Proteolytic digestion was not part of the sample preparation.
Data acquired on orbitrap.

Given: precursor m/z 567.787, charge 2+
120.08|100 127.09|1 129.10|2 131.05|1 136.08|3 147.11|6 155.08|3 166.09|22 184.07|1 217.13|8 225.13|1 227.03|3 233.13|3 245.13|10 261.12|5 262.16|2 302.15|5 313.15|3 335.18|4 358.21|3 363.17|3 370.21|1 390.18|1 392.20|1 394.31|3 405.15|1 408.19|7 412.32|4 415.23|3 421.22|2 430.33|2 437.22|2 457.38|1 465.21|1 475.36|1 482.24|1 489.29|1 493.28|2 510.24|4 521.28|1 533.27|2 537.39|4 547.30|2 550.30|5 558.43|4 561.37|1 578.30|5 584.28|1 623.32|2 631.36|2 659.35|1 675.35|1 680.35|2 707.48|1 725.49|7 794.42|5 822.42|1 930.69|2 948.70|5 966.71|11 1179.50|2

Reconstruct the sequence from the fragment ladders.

Precursor m/z 567.787, charge 2+, neutral mass 1133.559 Da.

The b ions, taken from the N-terminus, build up from a proton (1.007):
b2 261.12: +260.11 = possibly L/I + M(+15.99), or P + Y
b3 408.19: +147.07 = F
b4 521.28: +113.09 = L/I
b5 578.30: +57.02 = G
b6 675.35: +97.05 = P
b7 822.42: +147.07 = F
From the final b ion to the whole peptide (MH+ minus water): 294.14 = possibly F + F

Combined: <gap 260.11>FLGPF<gap 294.14>. These steps give only the mass of each gap. L = Leu or Ile.

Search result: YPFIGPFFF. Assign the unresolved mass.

- YP: calculated 260.116, observed 260.11
- FF: calculated 294.137, observed 294.14
Total: 1133.559 Da calculated, 1133.559 Da from the precursor.

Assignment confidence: 99%
Identified fragments: imm(F) (120.08), int(GP-CO) (127.09), imm(Y) (136.08), int(GP) (155.08), y1 (166.09), int(PF-CO) (217.13), a2 (233.13), int(PF) (245.13), b2 (261.12), int(GPF) (302.15), y2 (313.15), int(PFI) (358.21), b3-H2O (390.18), int(PFF) (392.20), b3 (408.19), int(PFIG) (415.23), a4 (493.28), b4 (521.28), a5 (550.30), b5 (578.30), int(PFIGPF) (659.35), b6 (675.35), a7 (794.42), b7 (822.42)